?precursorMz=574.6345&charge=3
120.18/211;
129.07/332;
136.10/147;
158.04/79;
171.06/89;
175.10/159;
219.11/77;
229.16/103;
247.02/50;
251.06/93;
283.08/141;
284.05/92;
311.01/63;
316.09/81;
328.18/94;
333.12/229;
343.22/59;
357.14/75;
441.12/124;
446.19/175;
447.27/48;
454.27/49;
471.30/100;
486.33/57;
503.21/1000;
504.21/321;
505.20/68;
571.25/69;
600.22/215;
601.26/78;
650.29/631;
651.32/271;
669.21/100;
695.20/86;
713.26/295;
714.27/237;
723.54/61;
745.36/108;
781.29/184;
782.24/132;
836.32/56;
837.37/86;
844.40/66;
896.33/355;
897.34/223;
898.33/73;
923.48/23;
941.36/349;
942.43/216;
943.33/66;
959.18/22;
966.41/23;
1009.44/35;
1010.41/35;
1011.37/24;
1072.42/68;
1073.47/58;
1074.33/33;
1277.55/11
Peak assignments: y1 +R 175.10; y3 +SA 333.12; y4 +I 446.19; y5 +G 503.21; y6 +F 650.29; y7 +M 781.29; y8 +D 896.33; y9 +L 1009.44; b6 600.22; b7 +L 713.26; b7++ 357.14; b9 +LD 941.36; b10 +M 1072.42; y1-NH3 158.04; y3-NH3 316.09; b9-H2O 923.48; b9++ or b5 471.30; b13++ or b7-H2O 695.20; imm. F 120.18; y4 isotope 447.27; y5 isotope 504.21; y6 isotope 651.32; y8 isotope 897.34; b9 isotope 942.43; b10 isotope 1073.47
Best match: SGKPTELLDMFGISAR
How sure: 99%
Modified residues: none | Elemental formula: C75H124N20O24S | Precursor mass error: -0.1 ppm | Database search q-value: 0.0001 | Protein: transketolase (tktl2.L, Q9I8J7) | Organism: Xenopus laevis | Precursor neutral mass: 1720.882 Da | Residues the ladder does not order: S1-E6, S14-A15

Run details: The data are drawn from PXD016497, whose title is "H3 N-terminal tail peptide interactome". Biological source: Xenopus laevis. Protein cleavage by trypsin. Spectra were acquired by HCD fragmentation; the instrument was Orbitrap Fusion. Fragment tolerance: 0.5 m/z.